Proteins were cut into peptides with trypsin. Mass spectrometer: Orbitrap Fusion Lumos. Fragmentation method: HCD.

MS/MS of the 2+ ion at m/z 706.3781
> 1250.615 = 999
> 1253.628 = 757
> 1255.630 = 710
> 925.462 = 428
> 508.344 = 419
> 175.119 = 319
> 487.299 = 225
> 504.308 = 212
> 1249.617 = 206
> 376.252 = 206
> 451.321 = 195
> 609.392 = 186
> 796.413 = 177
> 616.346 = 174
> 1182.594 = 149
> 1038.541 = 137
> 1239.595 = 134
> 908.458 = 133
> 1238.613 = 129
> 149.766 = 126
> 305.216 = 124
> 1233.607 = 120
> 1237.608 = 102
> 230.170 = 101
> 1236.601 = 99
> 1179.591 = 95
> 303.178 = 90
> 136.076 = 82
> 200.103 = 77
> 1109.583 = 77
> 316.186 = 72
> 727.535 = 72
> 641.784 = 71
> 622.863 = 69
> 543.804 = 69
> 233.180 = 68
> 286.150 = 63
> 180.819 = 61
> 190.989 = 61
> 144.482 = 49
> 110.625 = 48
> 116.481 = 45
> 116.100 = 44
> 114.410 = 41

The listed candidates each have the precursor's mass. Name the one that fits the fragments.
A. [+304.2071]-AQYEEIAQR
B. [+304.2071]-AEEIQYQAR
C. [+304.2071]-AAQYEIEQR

A, that is, [+304.2071]-AQYEEIAQR.

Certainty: 99%
Identified fragments:
* 136.076 = Y immonium
* 175.119 = y1
* 286.150 = y2-NH3
* 303.178 = y2
* 305.216 = whole tag
* 376.252 = b1
* 487.299 = y4
* 504.308 = b2
* 616.346 = y5
* 796.413 = b4
* 908.458 = y7
* 925.462 = b5
* 1038.541 = b6
* 1109.583 = b7